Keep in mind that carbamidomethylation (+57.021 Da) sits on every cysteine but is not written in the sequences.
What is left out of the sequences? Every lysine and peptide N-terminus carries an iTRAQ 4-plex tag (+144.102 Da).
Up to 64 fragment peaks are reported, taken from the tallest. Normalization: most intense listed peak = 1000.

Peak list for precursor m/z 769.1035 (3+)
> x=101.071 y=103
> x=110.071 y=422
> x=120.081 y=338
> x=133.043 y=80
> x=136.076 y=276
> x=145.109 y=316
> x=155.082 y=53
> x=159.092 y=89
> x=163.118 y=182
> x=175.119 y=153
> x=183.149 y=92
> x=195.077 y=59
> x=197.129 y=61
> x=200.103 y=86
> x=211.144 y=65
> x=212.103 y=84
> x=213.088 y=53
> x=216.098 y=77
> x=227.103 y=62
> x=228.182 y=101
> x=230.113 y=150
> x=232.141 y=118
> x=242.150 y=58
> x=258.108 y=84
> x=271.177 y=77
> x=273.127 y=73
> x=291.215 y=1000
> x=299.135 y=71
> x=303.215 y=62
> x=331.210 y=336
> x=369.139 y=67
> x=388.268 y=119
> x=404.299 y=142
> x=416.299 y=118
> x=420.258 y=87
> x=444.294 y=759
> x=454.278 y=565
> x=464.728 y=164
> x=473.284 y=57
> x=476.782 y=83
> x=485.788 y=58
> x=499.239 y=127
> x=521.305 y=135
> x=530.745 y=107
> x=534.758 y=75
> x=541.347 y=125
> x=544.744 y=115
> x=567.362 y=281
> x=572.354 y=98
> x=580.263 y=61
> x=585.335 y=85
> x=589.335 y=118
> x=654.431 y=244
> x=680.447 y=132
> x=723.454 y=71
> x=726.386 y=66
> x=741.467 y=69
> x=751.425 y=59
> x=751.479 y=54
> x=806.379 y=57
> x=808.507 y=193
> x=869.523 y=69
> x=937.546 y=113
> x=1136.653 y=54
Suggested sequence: SVLPISQTQAAQEGALLYK [0.99]
Mass error: -2.0 ppm
Bond coverage: 15 of 18
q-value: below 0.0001
Source protein: Protein 4.2 (Epb42, P49222)
Species: Mus musculus
Neutral mass: 2304.289 Da
Peak assignments:
> x=101.071 y=103 Imm-Q
> x=110.071 y=422 n/a
> x=120.081 y=338 n/a
> x=133.043 y=80 n/a
> x=136.076 y=276 Imm-Y
> x=145.109 y=316 whole tag
> x=155.082 y=53 n/a
> x=159.092 y=89 n/a
> x=163.118 y=182 n/a
> x=175.119 y=153 n/a
> x=183.149 y=92 int LP-CO
> x=195.077 y=59 n/a
> x=197.129 y=61 n/a
> x=200.103 y=86 int QA
> x=211.144 y=65 int LP
> x=212.103 y=84 int QT-H2O
> x=213.088 y=53 n/a
> x=216.098 y=77 int SQ
> x=227.103 y=62 n/a
> x=228.182 y=101 n/a
> x=230.113 y=150 int QT
> x=232.141 y=118 b1
> x=242.150 y=58 int GAL
> x=258.108 y=84 int QE
> x=271.177 y=77 n/a
> x=273.127 y=73 n/a
> x=291.215 y=1000 y1
> x=299.135 y=71 n/a
> x=303.215 y=62 a2
> x=331.210 y=336 b2
> x=369.139 y=67 n/a
> x=388.268 y=119 n/a
> x=404.299 y=142 n/a
> x=416.299 y=118 a3
> x=420.258 y=87 n/a
> x=444.294 y=759 b3
> x=454.278 y=565 y2
> x=464.728 y=164 n/a
> x=473.284 y=57 n/a
> x=476.782 y=83 n/a
> x=485.788 y=58 n/a
> x=499.239 y=127 n/a
> x=521.305 y=135 n/a
> x=530.745 y=107 n/a
> x=534.758 y=75 n/a
> x=541.347 y=125 b4
> x=544.744 y=115 n/a
> x=567.362 y=281 y3
> x=572.354 y=98 n/a
> x=580.263 y=61 n/a
> x=585.335 y=85 n/a
> x=589.335 y=118 n/a
> x=654.431 y=244 b5
> x=680.447 y=132 y4
> x=723.454 y=71 b6-H2O
> x=726.386 y=66 n/a
> x=741.467 y=69 b6
> x=751.425 y=59 n/a
> x=751.479 y=54 y5
> x=806.379 y=57 n/a
> x=808.507 y=193 y6
> x=869.523 y=69 b7
> x=937.546 y=113 y7
> x=1136.653 y=54 y9

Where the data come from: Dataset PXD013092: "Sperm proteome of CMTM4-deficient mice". The sample is from Mus musculus. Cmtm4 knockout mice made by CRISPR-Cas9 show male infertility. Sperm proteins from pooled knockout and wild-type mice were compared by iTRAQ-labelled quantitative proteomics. Sample conditions: material: sperm; itraq mix: Cmtm4 knockout and wild type. The protease used was trypsin. The instrument in this experiment was Q Exactive.